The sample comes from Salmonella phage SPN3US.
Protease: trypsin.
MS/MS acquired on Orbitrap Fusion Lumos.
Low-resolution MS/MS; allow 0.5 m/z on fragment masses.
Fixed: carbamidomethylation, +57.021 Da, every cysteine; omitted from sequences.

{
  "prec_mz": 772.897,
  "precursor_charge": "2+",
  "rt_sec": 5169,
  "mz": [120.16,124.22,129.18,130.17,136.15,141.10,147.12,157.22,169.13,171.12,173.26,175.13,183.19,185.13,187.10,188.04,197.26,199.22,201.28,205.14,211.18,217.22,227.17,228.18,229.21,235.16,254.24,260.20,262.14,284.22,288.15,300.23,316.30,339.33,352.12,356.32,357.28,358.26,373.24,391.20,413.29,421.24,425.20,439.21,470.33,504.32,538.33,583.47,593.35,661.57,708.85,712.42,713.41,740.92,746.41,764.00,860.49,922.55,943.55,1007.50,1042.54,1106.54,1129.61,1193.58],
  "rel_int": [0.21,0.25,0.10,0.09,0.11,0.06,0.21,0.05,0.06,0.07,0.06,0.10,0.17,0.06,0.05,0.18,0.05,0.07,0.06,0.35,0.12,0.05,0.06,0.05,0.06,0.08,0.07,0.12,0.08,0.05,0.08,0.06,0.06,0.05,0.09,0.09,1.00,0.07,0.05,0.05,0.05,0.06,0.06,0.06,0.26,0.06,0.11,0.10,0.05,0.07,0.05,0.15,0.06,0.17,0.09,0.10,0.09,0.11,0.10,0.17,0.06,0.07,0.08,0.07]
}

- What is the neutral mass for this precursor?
  1543.779 Da, where the mass equals 2 times (m/z − 1.00728).

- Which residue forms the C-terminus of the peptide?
  K (lysine).

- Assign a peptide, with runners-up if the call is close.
  GM[Oxidation]FSVM[Oxidation]NYLLPLK
Reliability: secure

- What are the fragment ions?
  120.16: immonium F; 129.18: y_1-H2O; 136.15: immonium Y; 147.12: y_1; 187.10: b_2-H2O; 188.04: b_2-NH3; 205.14: b_2; 260.20: y_2; 339.33: y_3-H2O; 352.12: b_3; 357.28: y_3; 358.26: y_3 isotope; 421.24: b_4-H2O; 439.21: b_4; 470.33: y_4; 504.32: y_8++; 538.33: b_5; 583.47: y_5; 746.41: y_6; 764.00: precursor-H2O++; 860.49: y_7; 1007.50: y_8; 1106.54: y_9; 1193.58: y_10